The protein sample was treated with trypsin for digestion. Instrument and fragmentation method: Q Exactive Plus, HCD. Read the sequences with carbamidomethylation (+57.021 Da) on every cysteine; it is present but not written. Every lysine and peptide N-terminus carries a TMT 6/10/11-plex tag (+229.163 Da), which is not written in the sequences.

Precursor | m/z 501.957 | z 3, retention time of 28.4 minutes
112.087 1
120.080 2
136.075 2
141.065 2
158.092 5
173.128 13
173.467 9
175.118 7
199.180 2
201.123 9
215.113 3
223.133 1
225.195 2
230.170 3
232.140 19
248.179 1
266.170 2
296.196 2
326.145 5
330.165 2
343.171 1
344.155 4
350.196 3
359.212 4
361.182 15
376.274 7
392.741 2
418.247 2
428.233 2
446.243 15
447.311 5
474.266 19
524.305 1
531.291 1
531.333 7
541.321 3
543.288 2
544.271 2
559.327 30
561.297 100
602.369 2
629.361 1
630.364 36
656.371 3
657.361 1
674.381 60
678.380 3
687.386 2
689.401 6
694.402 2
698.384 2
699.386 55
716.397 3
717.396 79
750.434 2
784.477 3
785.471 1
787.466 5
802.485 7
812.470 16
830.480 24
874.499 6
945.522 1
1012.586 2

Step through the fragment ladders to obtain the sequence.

A neutral mass of 1502.849 Da follows from the precursor at m/z 501.957 with charge 3+.

y series, C-terminal end first, starting from the mass of water plus a proton (19.018):
y1 175.118: +156.100 = R
y2 232.140: +57.022 = G
y3 361.182: +129.042 = E
y4 474.266: +113.084 = L/I
y5 561.297: +87.031 = S
y6 674.381: +113.084 = L/I
y7 787.466: +113.085 = L/I
y8 874.499: +87.033 = S
From the final y ion to the whole peptide (MH+): 629.36 = an unresolved gap

Stepping through the b ions from the N-terminus, beginning from a proton (1.007):
b1 359.212: +358.205 = E with the terminal +229.16
b2 446.243: +87.031 = S
b3 559.327: +113.084 = L/I
b4 630.364: +71.037 = A
b5 717.396: +87.032 = S
b6 830.480: +113.084 = L/I

The spectrum matches ESIASIISIEGR, whose calculated mass is 1502.851 Da. The steps do not tell L from I, so the letters chosen there are not shown by the ladders.

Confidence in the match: almost certain
Peak labels: 561.297 [y5+], 717.396 [b5+], 674.381 [y6+], 699.386 [b5-H2O+], 630.364 [b4+], 559.327 [b3+], 830.480 [b6+], 474.266 [y4+], 232.140 [y2+], 812.470 [b6-H2O+], 446.243 [b2+], 361.182 [y3+], 173.128 [internal SI-CO], 201.123 [internal SI], 531.333 [a3+], 802.485 [a6+], 175.118 [y1+], 874.499 [y8+], 689.401 [a5+], 787.466 [y7+], 158.092 [y1-NH3+], 359.212 [b1+], 344.155 [y3-NH3+], 230.170 [tag ion], 656.371 [y6-H2O+], 541.321 [b3-H2O+], 215.113 [y2-NH3+], 543.288 [y5-H2O+], 544.271 [y5-NH3+], 1012.586 [b8-H2O+], 602.369 [a4+], 418.247 [a2+], 330.165 [internal SIE], 428.233 [b2-H2O+], 343.171 [y3-H2O+], 657.361 [y6-NH3+], 112.087 [imm. R-NH3]